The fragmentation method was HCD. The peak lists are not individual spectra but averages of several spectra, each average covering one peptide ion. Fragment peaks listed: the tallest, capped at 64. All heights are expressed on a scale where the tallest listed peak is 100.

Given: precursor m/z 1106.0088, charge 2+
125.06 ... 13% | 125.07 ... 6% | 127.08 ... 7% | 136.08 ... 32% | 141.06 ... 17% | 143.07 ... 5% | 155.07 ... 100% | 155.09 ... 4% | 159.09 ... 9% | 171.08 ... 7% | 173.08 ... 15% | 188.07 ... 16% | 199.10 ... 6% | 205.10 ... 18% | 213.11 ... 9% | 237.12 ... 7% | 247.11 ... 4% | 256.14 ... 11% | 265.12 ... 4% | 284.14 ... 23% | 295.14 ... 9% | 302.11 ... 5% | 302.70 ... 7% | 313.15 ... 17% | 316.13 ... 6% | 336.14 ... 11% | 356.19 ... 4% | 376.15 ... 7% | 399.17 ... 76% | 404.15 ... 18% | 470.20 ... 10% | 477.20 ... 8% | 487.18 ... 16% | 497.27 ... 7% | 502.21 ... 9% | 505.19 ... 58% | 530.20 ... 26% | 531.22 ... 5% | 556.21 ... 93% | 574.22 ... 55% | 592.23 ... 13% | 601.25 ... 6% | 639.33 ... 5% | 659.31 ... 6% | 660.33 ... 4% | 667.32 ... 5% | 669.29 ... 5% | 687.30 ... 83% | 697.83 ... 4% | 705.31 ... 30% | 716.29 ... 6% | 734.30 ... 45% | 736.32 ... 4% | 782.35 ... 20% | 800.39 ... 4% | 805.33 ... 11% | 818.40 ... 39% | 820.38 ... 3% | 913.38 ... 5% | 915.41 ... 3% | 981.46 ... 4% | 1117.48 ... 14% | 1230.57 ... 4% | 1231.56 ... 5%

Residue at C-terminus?
W (tryptophan).

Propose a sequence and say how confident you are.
{"Q(pyro)EYTSLLYIPSQAPWDMW": "99%"}

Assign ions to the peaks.
205.10 [y1+]; 336.14 [y2+]; 734.30 [y5+]; 805.33 [y6+]; 1117.48 [y9+]; 1230.57 [y10+]; 404.15 [b3+]; 505.19 [b4+]; 592.23 [b5+]; 705.31 [b6+]; 818.40 [b7+]; 981.46 [b8+]; 716.29 [y5-H2O+]; 487.18 [b4-H2O+]; 574.22 [b5-H2O+]; 687.30 [b6-H2O+]; 800.39 [b7-H2O+]; 376.15 [a3+]; 477.20 [a4+]; 237.12 [int YT-CO]; 247.11 [int YT-H2O]; 256.14 [int PW-CO]; 265.12 [int YT]; 284.14 [int PW]; 295.14 [int PSQ-H2O]; 302.11 [int WD]; 313.15 [int PSQ]; 399.17 [int PWD]; 470.20 [int APWD]; 530.20 [int PWDM]; 667.32 [int PSQAPW]; 136.08 [imm Y]; 159.09 [imm W]; 1231.56 [y10+ 13C]

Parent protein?
Chaperone protein HtpG (htpG, P0A6Z3), residues 272 to 289.

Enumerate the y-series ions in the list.
y1, y2, y5, y6, y9 and y10.

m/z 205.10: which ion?
m/z 205.10 is identified as y1+, representing the last residue (W), charge 1+.

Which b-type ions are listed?
b3, b4, b5, b6, b7 and b8.